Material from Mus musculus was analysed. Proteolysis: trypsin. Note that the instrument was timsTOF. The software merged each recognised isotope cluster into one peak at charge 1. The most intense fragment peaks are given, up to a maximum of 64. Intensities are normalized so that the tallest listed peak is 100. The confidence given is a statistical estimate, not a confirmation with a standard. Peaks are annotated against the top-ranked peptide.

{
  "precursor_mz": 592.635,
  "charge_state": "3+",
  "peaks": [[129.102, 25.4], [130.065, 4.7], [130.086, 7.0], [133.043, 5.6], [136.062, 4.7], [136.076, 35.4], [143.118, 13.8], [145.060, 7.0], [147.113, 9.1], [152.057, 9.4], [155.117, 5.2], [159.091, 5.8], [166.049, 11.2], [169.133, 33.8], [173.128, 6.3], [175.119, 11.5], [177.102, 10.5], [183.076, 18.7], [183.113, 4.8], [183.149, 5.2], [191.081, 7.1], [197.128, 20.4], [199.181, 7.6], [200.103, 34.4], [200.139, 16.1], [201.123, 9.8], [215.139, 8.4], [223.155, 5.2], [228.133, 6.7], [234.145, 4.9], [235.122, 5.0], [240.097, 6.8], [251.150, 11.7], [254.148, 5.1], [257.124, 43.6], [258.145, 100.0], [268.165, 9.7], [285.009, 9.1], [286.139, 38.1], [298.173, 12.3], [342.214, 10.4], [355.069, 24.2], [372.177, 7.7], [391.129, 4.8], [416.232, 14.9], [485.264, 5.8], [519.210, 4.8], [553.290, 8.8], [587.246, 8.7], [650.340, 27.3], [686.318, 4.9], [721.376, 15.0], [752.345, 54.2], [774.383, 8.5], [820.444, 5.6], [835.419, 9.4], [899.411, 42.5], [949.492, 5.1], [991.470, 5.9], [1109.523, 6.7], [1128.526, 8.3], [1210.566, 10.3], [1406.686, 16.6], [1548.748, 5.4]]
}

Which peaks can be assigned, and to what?
y3 +HLF (416.232) | y4 +H (553.290) | y5 +P (650.340) | y6 +A (721.376) | y7 +V (820.444) | y8 +E (949.492) | y9 +C(+57.02) (1109.523) | y10 +T (1210.566) | y12 +PV (1406.686) | b2 +AQ (200.103) | b3 +G (257.124) | b2-17 (183.076) | b3-17 (240.097) | GLP internal (268.165) | PVT internal (298.173) | PHH internal (372.177) | TC(+57.02)E internal (391.129) | PHHL internal (485.264) | PVTC(+57.02)E internal (587.246) | PVTC(+57.02)EV internal (686.318) | imm C(cam) (133.043)

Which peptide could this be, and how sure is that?
1) AQGLPVTC(+57.02)EVAPHHLF - almost certain, 99%

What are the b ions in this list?
b2 and b3.

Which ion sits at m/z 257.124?
m/z 257.124 represents b3, namely the first 3 residues (AQG), charge 1+.